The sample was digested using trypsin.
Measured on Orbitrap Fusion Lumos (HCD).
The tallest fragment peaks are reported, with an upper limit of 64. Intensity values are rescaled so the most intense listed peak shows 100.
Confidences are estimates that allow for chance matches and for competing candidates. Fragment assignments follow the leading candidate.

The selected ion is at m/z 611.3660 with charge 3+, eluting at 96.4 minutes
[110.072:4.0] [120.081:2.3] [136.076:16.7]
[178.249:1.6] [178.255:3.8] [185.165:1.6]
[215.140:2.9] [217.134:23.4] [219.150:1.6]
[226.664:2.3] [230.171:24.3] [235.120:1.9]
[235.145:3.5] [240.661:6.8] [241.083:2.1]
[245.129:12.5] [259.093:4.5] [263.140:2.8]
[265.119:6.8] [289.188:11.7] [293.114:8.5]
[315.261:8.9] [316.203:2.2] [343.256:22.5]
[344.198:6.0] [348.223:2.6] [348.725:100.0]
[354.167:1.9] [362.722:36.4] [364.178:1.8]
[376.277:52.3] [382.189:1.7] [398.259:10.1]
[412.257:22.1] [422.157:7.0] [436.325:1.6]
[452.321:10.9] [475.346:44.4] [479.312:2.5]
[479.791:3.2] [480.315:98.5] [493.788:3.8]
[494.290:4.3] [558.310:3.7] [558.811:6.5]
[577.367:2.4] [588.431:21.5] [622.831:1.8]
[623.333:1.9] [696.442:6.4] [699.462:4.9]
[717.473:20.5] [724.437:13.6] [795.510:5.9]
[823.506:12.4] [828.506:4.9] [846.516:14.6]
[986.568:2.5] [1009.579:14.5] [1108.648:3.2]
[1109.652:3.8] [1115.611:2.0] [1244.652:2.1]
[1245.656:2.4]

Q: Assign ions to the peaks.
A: Imm-H = 110.072 | Imm-F = 120.081 | Imm-Y = 136.076 | PF-CO internal = 217.134 | cleaved tag = 230.171 | HP internal = 235.120 | VY-CO internal = 235.145 | b2++ = 240.661 | EE-H2O internal = 241.083 | PF internal = 245.129 | EE internal = 259.093 | VY internal = 263.140 | YE-CO internal = 265.119 | b3++ = 289.188 | YE internal = 293.114 | a1+ = 315.261 | b1+ = 343.256 | PFV internal = 344.198 | b4++ = 362.722 | y1+ = 376.277 | HPF internal = 382.189 | b5++ = 412.257 | YEE internal = 422.157 | a2+ = 452.321 | y2+ = 475.346 | b2+ = 480.315 | b6++ = 493.788 | b6++ 13C = 494.290 | b7++ = 558.310 | b3+ = 577.367 | y3+ = 588.431 | b8++ = 622.831 | b8++ 13C = 623.333 | a4+ = 696.442 | y4-H2O+ = 699.462 | y4+ = 717.473 | b4+ = 724.437 | a5+ = 795.510 | b5+ = 823.506 | y5-H2O+ = 828.506 | y5+ = 846.516 | b6+ = 986.568 | y6+ = 1009.579 | y7+ = 1108.648 | y7+ 13C = 1109.652 | b7+ = 1115.611 | b8+ = 1244.652 | b8+ 13C = 1245.656

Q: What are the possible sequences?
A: (tmt)-IHPFVYEELVK(tmt)
How sure: 0.99
Also possible: none close

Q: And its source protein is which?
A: Peptidase M42 family protein (Dhaf_2768, B8FX73), residues 263 to 273.

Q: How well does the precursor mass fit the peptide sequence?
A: The calculated m/z comes out at 611.3623, for an error of +6.1 ppm.